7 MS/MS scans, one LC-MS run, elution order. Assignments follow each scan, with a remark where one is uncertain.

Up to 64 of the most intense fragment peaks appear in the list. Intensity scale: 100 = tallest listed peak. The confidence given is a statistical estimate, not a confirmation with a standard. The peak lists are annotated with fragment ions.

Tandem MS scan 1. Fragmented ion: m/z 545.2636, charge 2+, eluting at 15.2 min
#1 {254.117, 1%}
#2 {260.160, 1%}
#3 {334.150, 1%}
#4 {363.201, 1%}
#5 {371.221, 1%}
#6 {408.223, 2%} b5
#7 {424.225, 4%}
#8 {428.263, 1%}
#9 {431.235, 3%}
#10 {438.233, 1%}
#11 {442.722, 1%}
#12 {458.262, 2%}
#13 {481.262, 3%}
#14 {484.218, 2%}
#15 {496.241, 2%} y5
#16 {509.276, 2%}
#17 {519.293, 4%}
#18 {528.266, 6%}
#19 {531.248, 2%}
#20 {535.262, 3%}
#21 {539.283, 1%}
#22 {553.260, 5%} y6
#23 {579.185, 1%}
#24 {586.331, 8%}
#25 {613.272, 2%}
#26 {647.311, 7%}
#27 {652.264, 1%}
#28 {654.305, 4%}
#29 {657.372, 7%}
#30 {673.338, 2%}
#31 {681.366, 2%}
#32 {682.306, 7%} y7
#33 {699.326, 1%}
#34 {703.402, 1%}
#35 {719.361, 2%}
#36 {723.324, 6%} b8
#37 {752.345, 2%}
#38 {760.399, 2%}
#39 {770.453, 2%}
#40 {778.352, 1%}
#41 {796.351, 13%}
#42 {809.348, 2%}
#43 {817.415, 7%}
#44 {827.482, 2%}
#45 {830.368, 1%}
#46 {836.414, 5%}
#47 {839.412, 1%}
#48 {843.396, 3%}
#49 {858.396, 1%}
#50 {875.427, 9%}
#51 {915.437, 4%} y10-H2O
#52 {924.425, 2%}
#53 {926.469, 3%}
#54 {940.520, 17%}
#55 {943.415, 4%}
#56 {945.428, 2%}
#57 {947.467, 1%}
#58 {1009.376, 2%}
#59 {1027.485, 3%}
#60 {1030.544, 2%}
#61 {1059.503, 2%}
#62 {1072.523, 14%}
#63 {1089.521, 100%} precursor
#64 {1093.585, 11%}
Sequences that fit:
1. GVPGPEGEPGPP (prob. 65%)

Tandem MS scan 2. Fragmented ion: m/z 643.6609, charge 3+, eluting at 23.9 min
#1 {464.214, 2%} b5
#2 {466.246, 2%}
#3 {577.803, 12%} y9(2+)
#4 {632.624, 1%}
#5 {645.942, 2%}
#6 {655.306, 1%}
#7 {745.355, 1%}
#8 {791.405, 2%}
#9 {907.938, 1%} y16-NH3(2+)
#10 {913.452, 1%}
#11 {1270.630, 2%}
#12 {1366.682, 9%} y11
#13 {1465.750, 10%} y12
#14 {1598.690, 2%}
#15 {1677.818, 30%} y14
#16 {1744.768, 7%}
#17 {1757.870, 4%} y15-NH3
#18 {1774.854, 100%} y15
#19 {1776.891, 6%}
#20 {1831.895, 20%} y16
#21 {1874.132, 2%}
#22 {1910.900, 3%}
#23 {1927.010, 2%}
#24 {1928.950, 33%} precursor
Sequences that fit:
1. PGPPDVPDHAAYHPFRR (prob. 85%)
Formula: C88H125N27O23; Cleavages seen: 6 of 16

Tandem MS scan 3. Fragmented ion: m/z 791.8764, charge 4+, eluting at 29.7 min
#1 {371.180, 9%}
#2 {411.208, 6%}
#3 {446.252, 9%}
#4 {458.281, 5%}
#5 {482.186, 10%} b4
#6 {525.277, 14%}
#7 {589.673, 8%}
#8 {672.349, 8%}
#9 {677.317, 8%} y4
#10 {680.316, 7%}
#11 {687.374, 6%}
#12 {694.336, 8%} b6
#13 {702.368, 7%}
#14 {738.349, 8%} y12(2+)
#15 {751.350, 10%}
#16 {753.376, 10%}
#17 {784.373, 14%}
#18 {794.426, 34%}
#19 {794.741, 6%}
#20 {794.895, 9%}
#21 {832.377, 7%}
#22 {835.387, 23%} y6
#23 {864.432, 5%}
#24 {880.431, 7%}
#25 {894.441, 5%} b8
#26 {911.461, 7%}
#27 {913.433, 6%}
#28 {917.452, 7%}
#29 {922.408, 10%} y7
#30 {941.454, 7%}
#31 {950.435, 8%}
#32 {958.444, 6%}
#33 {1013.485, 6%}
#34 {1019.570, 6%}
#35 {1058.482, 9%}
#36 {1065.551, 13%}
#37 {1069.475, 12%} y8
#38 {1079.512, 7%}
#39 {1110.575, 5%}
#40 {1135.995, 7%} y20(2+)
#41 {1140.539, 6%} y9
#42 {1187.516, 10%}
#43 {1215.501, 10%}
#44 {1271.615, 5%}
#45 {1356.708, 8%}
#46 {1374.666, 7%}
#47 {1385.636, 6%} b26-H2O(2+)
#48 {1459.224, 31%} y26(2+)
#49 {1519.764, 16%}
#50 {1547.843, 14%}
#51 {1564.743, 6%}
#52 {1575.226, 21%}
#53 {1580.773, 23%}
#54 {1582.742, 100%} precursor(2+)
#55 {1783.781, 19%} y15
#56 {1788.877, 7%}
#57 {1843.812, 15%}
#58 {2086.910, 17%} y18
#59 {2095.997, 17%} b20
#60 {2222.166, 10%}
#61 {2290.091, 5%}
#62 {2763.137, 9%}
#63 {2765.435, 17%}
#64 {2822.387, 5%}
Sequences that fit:
1. C[Carbamidomethyl]SPHLVLSALTSDNHGATYAFSGTHYW[Oxidation]R (prob. 30%)
2. C[Carbamidomethyl]SPHLVLSALTSDNHGATYAFSGTH[Oxidation]YWR (prob. 10%)
The site of the modification is ambiguous.

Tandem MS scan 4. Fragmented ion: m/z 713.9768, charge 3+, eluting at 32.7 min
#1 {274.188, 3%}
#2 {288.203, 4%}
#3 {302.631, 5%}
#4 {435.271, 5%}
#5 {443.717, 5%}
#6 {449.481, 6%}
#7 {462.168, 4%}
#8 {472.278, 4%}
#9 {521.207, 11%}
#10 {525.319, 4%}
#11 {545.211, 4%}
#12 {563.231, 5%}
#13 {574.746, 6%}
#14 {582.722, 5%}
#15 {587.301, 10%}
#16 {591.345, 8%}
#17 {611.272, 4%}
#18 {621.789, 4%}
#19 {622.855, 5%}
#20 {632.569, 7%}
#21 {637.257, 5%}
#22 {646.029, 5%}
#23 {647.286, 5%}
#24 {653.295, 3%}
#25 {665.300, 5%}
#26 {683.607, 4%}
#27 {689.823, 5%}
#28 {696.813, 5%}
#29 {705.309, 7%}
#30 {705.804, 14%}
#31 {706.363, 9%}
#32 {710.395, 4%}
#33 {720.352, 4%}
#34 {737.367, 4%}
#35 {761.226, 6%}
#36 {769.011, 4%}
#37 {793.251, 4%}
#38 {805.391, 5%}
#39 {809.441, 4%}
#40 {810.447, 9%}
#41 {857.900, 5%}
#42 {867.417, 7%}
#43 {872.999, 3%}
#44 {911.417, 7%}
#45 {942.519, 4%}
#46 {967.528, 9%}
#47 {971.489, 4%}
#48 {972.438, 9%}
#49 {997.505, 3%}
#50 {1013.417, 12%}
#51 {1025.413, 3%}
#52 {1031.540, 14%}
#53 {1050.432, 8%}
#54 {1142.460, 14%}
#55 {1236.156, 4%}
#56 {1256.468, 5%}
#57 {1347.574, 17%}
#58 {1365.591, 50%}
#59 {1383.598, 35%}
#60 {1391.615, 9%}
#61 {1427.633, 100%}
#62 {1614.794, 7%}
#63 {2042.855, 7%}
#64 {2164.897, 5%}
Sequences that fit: no reliable match

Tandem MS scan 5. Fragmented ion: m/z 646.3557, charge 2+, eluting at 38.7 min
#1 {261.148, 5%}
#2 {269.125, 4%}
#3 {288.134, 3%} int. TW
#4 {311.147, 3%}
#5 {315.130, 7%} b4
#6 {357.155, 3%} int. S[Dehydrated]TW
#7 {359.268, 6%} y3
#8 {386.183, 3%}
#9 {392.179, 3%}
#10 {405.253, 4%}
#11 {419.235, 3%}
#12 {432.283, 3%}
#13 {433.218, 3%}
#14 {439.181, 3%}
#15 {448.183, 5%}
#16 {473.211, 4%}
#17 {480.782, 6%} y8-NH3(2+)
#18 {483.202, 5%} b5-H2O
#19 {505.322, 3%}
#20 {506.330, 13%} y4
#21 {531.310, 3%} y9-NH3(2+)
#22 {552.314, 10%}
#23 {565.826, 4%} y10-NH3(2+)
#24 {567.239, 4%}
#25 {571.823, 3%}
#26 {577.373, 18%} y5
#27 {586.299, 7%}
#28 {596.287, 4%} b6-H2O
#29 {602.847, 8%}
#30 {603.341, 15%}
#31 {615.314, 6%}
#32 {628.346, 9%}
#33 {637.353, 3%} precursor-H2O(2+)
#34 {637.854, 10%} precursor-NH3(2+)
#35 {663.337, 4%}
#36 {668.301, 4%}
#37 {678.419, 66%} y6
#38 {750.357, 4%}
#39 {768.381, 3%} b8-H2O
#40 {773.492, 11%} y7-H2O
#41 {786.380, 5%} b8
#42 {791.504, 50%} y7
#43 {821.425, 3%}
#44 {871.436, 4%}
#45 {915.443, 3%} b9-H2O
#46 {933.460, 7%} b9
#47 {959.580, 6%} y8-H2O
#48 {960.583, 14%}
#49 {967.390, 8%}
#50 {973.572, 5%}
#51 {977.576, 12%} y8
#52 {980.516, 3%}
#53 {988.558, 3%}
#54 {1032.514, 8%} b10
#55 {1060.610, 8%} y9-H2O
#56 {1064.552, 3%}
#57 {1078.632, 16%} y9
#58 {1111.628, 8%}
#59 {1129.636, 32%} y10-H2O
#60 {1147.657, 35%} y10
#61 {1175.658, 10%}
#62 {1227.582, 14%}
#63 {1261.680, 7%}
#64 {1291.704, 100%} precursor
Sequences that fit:
1. GSS[Dehydrated]TWLTAFVLK (prob. 75%)
2. GSST[Dehydrated]WLTAFVLK (prob. 10%)
The site of the modification is ambiguous.

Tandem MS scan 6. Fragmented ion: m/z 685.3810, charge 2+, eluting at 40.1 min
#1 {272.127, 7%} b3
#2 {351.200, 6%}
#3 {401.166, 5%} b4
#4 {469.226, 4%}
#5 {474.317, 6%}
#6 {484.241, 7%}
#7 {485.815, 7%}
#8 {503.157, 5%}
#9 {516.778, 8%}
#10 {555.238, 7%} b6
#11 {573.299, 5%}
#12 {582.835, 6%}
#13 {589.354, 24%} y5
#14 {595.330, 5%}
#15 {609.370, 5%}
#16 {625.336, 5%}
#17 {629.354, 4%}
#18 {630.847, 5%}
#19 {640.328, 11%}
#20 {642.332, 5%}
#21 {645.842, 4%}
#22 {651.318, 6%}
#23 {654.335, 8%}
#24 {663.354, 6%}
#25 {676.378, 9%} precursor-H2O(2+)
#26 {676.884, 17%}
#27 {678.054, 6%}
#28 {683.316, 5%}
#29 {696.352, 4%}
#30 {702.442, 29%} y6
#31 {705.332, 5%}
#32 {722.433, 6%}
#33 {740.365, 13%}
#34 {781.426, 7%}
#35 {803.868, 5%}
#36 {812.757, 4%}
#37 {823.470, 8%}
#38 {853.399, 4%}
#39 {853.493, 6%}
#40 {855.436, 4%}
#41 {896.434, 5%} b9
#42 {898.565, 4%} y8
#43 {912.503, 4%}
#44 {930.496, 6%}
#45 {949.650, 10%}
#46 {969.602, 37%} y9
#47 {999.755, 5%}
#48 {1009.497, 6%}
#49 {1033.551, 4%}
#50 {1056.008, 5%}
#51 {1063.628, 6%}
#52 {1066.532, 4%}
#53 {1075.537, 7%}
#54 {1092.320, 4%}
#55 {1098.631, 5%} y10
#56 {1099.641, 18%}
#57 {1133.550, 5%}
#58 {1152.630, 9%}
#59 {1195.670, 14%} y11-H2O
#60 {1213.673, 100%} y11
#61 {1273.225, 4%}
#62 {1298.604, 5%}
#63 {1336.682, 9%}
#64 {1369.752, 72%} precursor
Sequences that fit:
1. GVDEAT[Dehydrated]IIDILTK (prob. 85%)
Formula: C61H104N14O21; Cleavages seen: 8 of 12

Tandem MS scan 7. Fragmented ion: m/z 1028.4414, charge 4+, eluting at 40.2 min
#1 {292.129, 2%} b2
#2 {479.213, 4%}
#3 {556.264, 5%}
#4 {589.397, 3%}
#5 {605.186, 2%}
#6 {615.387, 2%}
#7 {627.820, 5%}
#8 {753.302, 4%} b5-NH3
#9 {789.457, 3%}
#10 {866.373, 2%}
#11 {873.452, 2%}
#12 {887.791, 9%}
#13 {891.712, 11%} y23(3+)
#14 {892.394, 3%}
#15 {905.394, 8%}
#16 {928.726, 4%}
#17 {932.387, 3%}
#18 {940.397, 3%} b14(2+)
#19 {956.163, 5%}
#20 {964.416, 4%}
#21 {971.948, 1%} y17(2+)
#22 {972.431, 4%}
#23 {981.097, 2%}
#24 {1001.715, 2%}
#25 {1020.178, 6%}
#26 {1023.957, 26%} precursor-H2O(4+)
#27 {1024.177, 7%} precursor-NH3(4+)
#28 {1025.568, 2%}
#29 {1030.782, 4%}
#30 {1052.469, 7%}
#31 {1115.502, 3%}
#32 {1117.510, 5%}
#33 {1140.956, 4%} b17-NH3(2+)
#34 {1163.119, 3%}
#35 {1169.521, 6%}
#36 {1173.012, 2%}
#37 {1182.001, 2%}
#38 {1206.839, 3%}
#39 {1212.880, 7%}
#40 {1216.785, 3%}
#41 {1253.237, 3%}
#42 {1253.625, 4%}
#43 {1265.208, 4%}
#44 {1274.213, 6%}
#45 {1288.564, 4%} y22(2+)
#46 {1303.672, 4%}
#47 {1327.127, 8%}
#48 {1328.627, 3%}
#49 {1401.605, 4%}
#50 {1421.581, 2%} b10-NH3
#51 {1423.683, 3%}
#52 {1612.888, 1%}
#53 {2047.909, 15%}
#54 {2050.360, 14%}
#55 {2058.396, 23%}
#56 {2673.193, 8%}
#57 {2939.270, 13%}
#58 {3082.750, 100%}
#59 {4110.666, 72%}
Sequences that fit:
1. QYWEYQFQHQPSQEEC[Carbamidomethyl]EGSSLSAVFEHFAM[Oxidation]MQR (prob. 20%)
2. QYWEYQFQHQPSQEEC[Carbamidomethyl]EGSSLSAVFEHFAMM[Oxidation]QR (prob. 15%)
The site of the modification is ambiguous.

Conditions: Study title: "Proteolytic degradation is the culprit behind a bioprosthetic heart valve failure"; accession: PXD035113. Species sampled: Homo sapiens. The study asks which factors drive structural valve deterioration of bioprosthetic heart valves fixed with ethylene glycol diglycidyl ether (EGDE) instead of glutaraldehyde. Proteomes of EGDE-treated bioprosthetic valves explanted because of structural valve deterioration were compared with native aortic valves excised for calcific aortic valve disease. The peptides come from proteins digested with trypsin. Instrument = maXis.